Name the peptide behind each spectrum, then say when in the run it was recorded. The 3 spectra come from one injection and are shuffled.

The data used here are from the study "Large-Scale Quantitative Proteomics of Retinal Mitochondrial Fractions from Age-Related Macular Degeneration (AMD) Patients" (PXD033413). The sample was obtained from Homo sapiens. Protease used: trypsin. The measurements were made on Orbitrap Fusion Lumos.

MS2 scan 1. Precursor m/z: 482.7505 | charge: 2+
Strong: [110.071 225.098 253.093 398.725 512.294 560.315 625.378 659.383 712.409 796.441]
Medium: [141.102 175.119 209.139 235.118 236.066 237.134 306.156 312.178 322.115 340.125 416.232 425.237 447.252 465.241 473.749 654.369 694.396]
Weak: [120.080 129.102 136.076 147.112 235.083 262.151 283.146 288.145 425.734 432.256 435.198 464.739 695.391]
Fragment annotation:
imm. H	110.071
y1	175.119
a2	225.098
b2-18	235.083
b2	253.093
y2	262.151
b3-18	322.115
b3	340.125
y7-18(2+)	416.232
y7(2+)	425.237
b4-18	435.198
precursor-18(2+)	473.749
y4	512.294
y5	625.378
y6-18	694.396
y6	712.409
Match: DHSILHSR, 99%
Eluted at 23.0 min

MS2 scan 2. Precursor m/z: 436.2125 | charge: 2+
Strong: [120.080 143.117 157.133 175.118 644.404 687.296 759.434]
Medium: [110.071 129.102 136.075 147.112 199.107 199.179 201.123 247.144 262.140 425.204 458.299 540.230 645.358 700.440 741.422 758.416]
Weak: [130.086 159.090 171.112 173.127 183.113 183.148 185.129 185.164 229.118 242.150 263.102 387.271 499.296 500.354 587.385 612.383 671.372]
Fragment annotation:
imm. F	120.080
y1-18	129.102
y1-17	130.086
imm. Y	136.075
y1	147.112
a2	157.133
b2	185.129
y2	262.140
y3	425.204
y4	540.230
y5	687.296
Match: ALFDYDK, 99%
Eluted at 50.9 min

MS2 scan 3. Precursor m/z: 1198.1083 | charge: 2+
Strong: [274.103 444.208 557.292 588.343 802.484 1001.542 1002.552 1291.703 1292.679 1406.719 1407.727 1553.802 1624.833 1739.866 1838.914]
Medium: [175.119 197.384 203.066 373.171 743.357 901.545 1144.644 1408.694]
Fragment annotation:
y1	175.119
b2	203.066
b3	274.103
b4	373.171
b5	444.208
b6	557.292
y6	588.343
y8	802.484
y9	901.545
y11	1144.644
y12	1291.703
y13	1406.719
y13 isotope	1407.727
y14	1553.802
y15	1624.833
y16	1739.866
y17	1838.914
Match: SDAVALVDAFDFQDVTLGSVLGR, 99%
Eluted at 143.2 min